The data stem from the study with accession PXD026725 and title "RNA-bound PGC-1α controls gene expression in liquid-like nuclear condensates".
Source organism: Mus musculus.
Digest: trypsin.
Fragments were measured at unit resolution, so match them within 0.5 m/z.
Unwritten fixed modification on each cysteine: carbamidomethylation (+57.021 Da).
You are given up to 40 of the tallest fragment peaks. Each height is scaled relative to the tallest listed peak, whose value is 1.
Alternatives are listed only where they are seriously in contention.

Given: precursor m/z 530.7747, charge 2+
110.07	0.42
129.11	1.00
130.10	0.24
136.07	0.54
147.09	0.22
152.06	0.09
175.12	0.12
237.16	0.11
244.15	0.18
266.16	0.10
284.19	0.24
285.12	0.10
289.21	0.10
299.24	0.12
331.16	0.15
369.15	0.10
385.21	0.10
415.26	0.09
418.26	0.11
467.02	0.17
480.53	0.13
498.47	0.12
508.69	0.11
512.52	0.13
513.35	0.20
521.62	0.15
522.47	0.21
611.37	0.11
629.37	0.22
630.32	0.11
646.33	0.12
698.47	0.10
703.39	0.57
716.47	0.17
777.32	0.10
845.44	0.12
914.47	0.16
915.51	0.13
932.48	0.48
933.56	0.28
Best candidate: KSESPFTHK
Confidence: near certain
Mass error: -0.1 ppm; Explained intensity: 51%; Bonds covered: 7 of 8; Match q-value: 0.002
Marked peaks: immonium H (110.07); y1-H2O (129.11); y1 (147.09); y2-H2O (266.16); y2 (284.19); y3 (385.21); b4-NH3 (415.26); y8++ (467.02); y5-H2O (611.37); y5 (629.37); y5 isotope (630.32); y6 (716.47); b7 (777.32); y7 (845.44); b8 (914.47); y8 (932.48); y8 isotope (933.56)